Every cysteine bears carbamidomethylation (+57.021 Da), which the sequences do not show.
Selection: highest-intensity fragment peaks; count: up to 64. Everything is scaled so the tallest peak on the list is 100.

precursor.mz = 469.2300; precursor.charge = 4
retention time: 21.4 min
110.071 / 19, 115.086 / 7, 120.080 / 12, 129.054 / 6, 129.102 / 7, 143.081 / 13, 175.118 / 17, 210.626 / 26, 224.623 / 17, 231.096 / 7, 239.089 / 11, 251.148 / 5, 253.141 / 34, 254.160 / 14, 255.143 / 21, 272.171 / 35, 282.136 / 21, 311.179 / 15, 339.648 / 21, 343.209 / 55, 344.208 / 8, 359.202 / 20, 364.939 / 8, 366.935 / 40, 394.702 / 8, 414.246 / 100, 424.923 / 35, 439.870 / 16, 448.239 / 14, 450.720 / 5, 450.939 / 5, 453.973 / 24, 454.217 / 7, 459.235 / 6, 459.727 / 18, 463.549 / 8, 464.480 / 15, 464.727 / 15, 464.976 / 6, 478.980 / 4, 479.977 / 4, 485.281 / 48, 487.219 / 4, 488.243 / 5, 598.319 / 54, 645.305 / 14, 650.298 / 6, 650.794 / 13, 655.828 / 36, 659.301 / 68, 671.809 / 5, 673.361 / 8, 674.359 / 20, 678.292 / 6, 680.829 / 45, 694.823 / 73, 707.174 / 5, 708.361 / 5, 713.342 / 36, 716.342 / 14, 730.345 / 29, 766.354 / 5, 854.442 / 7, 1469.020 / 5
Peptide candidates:
1) RPGHDDGQRPSGGAAAAPR at M+1 (prob. 90%)
Theoretical neutral mass: 1871.9099 Da
Intensity explained: 65%
Protein: Tumor suppressor ARF (CDKN2A, Q8N726)
Taxon: Homo sapiens
Neutral mass: 1872.891 Da (M+1 peak)
Matched peaks: {"y4": 414.246, "b14++": 694.823, "b13++": 659.301, "y3": 343.209, "y13++": 598.319, "y5": 485.281, "y14++": 655.828, "y15++": 713.342, "y2": 272.171, "b15++": 730.345, "b5++": 282.136, "y2-NH3": 255.143, "b6++": 339.648, "H immonium": 110.071, "b4++": 224.623, "y1": 175.118, "b13+++": 439.870, "prec-NH3++++": 464.727, "b3": 311.179, "prec-H2O++++": 464.480, "b4": 448.239, "b2": 254.160, "b13-NH3++": 650.794, "internal AA": 143.081, "b14+++": 463.549, "internal AA-CO": 115.086, "y10": 854.442, "b6": 678.292, "b13-H2O++": 650.298, "prec-NH3++++ 13C": 464.976}

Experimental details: Source species: Homo sapiens. The proteins underwent trypsin digestion. Fragmentation: HCD.